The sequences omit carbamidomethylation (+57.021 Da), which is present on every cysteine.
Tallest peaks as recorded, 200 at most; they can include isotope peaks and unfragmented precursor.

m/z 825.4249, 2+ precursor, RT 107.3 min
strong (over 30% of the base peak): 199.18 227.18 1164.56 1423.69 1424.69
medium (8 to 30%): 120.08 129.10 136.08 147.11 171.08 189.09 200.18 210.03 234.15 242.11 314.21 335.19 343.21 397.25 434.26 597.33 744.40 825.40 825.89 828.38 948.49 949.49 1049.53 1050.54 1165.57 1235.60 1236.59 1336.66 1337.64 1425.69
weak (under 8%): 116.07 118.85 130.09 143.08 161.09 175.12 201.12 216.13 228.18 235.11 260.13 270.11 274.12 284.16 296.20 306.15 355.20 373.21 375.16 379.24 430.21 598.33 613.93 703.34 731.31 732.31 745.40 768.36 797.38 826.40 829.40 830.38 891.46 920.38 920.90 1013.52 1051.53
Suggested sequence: LLSTADTGFFYVTSK
Confidence: 99%
Theoretical neutral mass: 1648.8348 Da
Error: +0.2 ppm
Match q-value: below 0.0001
Neutral mass: 1648.835 Da
Order not shown by the fragments: none
Identified fragments:
* 199.18 = a(2)
* 227.18 = b(2)
* 1164.56 = y(10)
* 1423.69 = y(13)
* 1424.69 = y(13) 13C
* 948.49 = y(8)
* 335.19 = y(3)
* 1049.53 = y(9)
* 1235.60 = y(11)
* 1165.57 = y(10) 13C
* 597.33 = y(5)
* 744.40 = y(6)
* 234.15 = y(2)
* 434.26 = y(4)
* 1050.54 = y(9) 13C
* 1236.59 = y(11) 13C
* 949.49 = y(8) 13C
* 171.08 = ST-H2O internal
* 242.11 = STA-H2O internal
* 120.08 = imm F
* 189.09 = ST internal
* 129.10 = y(1)-H2O
* 314.21 = b(3)
* 147.11 = y(1)
* 1425.69 = y(13) 13C2
* 397.25 = b(4)-H2O
* 200.18 = a(2) 13C
* 136.08 = imm Y
* 375.16 = STAD internal
* 161.09 = ST-CO internal
* 891.46 = y(7)
* 228.18 = b(2) 13C
* 745.40 = y(6) 13C
* 703.34 = y(13)-H2O++
* 296.20 = b(3)-H2O
* 598.33 = y(5) 13C
* 373.21 = LSTA internal
* 216.13 = y(2)-H2O
* 130.09 = y(1)-NH3
* 201.12 = LS internal
* 260.13 = STA internal

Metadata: The digest was prepared with trypsin. These spectra were measured on Q Exactive.